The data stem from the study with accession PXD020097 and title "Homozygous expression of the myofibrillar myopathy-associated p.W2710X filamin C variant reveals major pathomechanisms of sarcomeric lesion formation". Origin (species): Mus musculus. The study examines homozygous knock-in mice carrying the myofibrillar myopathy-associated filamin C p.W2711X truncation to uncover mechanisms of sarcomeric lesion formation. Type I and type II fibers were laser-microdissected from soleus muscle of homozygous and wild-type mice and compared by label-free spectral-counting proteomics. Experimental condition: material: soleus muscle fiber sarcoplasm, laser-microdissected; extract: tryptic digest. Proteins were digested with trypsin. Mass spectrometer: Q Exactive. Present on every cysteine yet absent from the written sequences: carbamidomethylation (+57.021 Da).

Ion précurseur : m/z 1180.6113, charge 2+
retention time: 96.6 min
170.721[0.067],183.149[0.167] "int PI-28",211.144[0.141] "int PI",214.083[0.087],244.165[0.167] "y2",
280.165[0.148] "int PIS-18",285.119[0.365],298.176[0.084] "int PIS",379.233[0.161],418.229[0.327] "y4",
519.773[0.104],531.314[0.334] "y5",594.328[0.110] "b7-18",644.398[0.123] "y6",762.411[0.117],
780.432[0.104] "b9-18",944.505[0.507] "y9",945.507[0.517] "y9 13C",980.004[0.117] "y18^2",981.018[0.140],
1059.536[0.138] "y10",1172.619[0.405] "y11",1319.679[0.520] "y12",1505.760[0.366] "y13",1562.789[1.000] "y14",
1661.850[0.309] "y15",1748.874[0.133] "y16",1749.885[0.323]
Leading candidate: VSGSAPISVGWFLDGNEIISSPK (confidence 99%)
Mods: none; Chemical formula: C107H166N26O34; Mass error: +0.9 ppm; Share of listed intensity explained: 81%; Taxon: Mus musculus; Observed mass: 2359.208 Da; Stretches of unproven order: V1-A5, P6-I7, G15-E17, P22-K23